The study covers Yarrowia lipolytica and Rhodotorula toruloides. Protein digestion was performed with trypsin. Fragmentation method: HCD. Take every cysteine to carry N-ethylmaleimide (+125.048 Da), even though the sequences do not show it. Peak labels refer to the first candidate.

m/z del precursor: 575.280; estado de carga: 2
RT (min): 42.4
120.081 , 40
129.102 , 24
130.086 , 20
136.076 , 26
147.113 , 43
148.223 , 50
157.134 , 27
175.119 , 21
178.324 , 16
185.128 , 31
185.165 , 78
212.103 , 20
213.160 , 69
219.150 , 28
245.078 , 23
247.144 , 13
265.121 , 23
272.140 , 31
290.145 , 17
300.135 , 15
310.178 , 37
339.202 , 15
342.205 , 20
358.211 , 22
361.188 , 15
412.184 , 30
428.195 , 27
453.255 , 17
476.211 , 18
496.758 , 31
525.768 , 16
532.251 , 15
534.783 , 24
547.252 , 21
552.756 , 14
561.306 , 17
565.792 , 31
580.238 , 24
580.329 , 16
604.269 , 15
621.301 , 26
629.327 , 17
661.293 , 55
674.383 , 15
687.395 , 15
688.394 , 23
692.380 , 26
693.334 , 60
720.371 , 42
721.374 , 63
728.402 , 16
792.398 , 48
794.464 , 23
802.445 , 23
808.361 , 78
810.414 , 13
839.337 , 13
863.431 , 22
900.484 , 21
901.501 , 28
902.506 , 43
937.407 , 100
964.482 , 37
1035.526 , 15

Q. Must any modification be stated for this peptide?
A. No.

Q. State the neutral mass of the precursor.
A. Neutral mass: 1148.545 Da; formula: (m/z − 1.00728) × 2.

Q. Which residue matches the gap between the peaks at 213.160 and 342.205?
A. That is a gap of 129.045, so it matches glutamate (E) (residue mass 129.043).

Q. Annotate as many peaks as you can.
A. y1 +R at 175.119, y2 +D at 290.145, y4 +AD at 476.211, y5 +Q at 604.269, y6 +G at 661.293, y7 +F at 808.361, y8 +E at 937.407, b2 +VL at 213.160, b3 +E at 342.205, y2-H2O at 272.140, a2 at 185.165, Imm-F at 120.081

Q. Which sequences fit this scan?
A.
1. VLEFGQADDR (prob. 99%)